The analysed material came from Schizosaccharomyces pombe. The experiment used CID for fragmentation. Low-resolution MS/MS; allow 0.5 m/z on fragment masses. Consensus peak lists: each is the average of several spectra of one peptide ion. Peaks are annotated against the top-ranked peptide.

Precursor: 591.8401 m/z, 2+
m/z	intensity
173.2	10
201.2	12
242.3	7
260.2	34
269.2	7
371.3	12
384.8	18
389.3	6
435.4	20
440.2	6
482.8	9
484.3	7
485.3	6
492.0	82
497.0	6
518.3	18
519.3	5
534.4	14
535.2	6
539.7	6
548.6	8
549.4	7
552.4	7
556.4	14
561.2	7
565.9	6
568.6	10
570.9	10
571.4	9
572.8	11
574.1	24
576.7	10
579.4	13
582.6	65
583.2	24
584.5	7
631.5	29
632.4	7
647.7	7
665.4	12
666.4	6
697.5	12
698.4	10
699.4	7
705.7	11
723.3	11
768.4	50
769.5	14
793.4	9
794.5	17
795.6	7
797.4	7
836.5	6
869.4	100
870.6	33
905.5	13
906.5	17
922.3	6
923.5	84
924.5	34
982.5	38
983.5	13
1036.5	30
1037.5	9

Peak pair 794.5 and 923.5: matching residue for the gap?
Taking the difference yields 129.0, in agreement with glutamate (E), residue mass 129.0.

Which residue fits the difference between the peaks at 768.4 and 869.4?
Delta = 101.0; match: threonine (T) (residue mass 101.0).

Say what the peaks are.
173.2,a(2)
201.2,b(2)
242.3,y(2)-H2O
260.2,y(2)
371.3,y(3)-H2O
384.8,y(6) 2+
389.3,y(3)
435.4,y(7) 2+
492.0,y(8) 2+
518.3,y(4)
519.3,y(4) isotope
534.4,b(5)-H2O
548.6,y(9) 2+
552.4,b(5)
582.6,precursor-H2O 2+
631.5,y(5)
632.4,y(5) isotope
665.4,b(6)
666.4,b(6) isotope
768.4,y(6)
769.5,y(6) isotope
794.5,b(7)
795.6,b(7) isotope
869.4,y(7)
870.6,y(7) isotope
905.5,b(8)-H2O
923.5,b(8)
924.5,b(8) isotope
982.5,y(8)
983.5,y(8) isotope
1036.5,b(9)
1037.5,b(9) isotope

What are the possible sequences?
#1 SLITHLEEIK, near certain

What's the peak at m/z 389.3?
It is y(3) at m/z 389.3: the last 3 residues (EIK), charge 1+.

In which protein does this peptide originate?
DNA-directed RNA polymerase II subunit RPB11 (rpb11, P87123), residues 92 to 101.

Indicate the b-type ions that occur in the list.
b2, b5, b6, b7, b8 and b9.

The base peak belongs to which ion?
That's y(7) at m/z 869.4, in other words the last 7 residues (THLEEIK), charge 1+.